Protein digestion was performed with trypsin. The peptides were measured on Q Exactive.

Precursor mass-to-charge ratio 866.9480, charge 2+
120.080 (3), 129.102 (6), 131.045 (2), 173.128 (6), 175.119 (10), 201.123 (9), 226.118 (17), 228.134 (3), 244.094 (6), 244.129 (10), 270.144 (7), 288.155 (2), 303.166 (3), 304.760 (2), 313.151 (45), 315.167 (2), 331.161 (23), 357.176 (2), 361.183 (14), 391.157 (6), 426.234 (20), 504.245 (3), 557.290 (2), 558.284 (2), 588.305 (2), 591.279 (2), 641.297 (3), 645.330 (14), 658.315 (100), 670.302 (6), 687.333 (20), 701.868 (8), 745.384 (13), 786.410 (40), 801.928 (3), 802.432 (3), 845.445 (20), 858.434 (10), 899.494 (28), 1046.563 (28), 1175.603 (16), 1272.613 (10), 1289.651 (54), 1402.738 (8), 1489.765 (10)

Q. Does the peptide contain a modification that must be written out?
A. Yes (carbamylation on the N-terminus).

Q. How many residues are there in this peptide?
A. The peptide is 15 residues long.

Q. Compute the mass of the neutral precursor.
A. In daltons, 1731.881, from (m/z − 1.00728) × 2.

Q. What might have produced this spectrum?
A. [Carbamyl]-SLSINEFLKPAEGER - 90%

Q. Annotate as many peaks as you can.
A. y1 175.119; y3 361.183; y6 658.315; y7 786.410; y8 899.494; y9 1046.563; y10 1175.603; y10^2 588.305; y11 1289.651; y11^2 645.330; y12 1402.738; y12^2 701.868; y13 1489.765; y13^2 745.384; y14^2 801.928; b1 131.045; b2 244.129; b3 331.161; b5 558.284; b6 687.333; y11-17 1272.613; b2-18 226.118; b3-18 313.151; b4-18 426.234; b6-17 670.302; a3 303.166; precursor-17^2 858.434; int. LS-28 173.128; int. LS 201.123; int. IN 228.134; int. NE 244.094; int. SIN 315.167; int. INE 357.176; int. INEF 504.245; imm. F 120.080; y14^2 iso1 802.432

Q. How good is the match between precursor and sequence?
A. The theoretical value, m/z 866.9469, yields a relative error of +1.3 ppm.

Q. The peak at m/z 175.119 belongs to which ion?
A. The ion y1 accounts for m/z 175.119: the last residue (R), charge 1+.